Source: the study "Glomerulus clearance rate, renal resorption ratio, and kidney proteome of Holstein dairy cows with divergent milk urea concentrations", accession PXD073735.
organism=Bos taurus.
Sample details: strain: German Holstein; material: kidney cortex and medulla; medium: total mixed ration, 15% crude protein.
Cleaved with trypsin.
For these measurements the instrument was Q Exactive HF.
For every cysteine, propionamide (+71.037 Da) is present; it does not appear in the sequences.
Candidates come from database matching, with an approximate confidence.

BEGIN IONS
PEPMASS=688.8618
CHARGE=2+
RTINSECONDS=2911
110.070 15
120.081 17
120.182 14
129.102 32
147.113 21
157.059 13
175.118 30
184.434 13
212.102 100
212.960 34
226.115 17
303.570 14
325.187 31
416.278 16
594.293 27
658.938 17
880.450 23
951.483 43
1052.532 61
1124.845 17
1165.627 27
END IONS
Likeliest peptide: PNLTAETQTFVR [90%]
PTMs: none
Error: -0.4 ppm
Share of listed intensity explained: 57%
Backbone bonds with an ion: 5 of 11
Species: Bos taurus
Observed mass: 1375.709 Da
Order not fixed by the main ion series: P1-N2, E6-V11
Peak assignments: 212.102 (b2), 1052.532 (y9), 951.483 (y8), 325.187 (b3), 175.118 (y1), 1165.627 (y10), 880.450 (y7), 120.081 (Imm-F)